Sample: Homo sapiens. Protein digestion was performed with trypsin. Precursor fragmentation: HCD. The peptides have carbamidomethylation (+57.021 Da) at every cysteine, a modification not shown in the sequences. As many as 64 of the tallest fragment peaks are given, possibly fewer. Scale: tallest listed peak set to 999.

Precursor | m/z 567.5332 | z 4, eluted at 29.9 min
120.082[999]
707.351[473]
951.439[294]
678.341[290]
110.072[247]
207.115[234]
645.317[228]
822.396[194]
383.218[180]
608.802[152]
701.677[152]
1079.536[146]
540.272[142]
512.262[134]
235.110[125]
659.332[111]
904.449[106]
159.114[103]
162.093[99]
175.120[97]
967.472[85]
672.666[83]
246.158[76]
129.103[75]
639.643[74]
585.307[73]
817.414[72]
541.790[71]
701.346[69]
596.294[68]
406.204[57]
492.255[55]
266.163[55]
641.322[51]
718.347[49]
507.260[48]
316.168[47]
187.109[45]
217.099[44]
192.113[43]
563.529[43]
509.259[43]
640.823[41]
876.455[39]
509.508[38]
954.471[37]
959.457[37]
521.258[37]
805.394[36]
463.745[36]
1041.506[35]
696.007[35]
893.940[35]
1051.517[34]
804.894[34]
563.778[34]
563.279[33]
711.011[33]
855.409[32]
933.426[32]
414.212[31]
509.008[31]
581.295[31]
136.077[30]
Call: FSVFYRNHHKEYFQ[Deamidated]HAR
Confidence in the match: high
PTMs: deamidation on Q14
Elemental formula: C106H143N31O26
Calculated monoisotopic mass: 2266.0821 Da
Error: +9.5 ppm
Explained intensity: 77%
Stretches of unproven order: Y5-H8
Peak annotations:
175.120: y1
246.158: y2
383.218: y3
192.113: y3^2
512.262: y4
659.332: y5
822.396: y6
951.439: y7
1079.536: y8
540.272: y8^2
608.802: y9^2
406.204: y9^3
893.940: y13^2
596.294: y13^3
967.472: y14^2
645.317: y14^3
678.341: y15^3
509.008: y15^4
707.351: y16^3
235.110: b2
1051.517: b8
804.894: b12^2
933.426: y7-H2O
217.099: b2-H2O
316.168: b3-H2O
207.115: a2
563.279: parent-NH3^4
159.114: int SV-CO
187.109: int SV
266.163: int HK
110.072: imm H
120.082: imm F
136.077: imm Y
509.259: y15^4+i
509.508: y15^4+2i
563.529: parent-NH3^4+i
563.778: parent-NH3^4+2i
805.394: b12^2+i